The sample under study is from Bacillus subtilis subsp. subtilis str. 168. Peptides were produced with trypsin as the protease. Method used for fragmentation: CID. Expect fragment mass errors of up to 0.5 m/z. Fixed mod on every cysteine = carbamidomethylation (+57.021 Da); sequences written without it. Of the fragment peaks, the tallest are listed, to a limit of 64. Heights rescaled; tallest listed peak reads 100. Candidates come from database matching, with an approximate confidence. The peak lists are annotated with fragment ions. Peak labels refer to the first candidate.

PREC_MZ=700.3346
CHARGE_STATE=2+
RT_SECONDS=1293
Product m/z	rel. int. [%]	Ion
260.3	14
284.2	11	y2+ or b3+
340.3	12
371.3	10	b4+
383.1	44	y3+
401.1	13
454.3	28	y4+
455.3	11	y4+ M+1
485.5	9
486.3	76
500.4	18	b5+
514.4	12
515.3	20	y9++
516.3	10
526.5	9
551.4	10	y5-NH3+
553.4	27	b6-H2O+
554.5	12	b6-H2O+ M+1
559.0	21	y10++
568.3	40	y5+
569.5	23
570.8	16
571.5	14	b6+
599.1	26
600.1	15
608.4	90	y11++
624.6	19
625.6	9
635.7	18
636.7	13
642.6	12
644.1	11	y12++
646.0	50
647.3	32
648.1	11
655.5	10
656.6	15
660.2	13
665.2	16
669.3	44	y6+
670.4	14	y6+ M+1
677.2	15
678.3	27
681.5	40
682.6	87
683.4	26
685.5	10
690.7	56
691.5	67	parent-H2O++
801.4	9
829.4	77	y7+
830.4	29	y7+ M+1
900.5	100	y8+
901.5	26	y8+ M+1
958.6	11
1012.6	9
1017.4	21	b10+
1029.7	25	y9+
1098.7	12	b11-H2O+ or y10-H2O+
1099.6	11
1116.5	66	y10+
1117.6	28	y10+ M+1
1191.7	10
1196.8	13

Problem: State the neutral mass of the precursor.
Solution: It comes to 1398.655 Da, via (m/z − 1.00728) × 2.

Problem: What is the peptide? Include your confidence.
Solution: IAVSEACTNAVQH, almost certain, 99%

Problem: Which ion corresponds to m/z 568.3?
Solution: m/z 568.3 is y5+: the last 5 residues (NAVQH), charge 1+.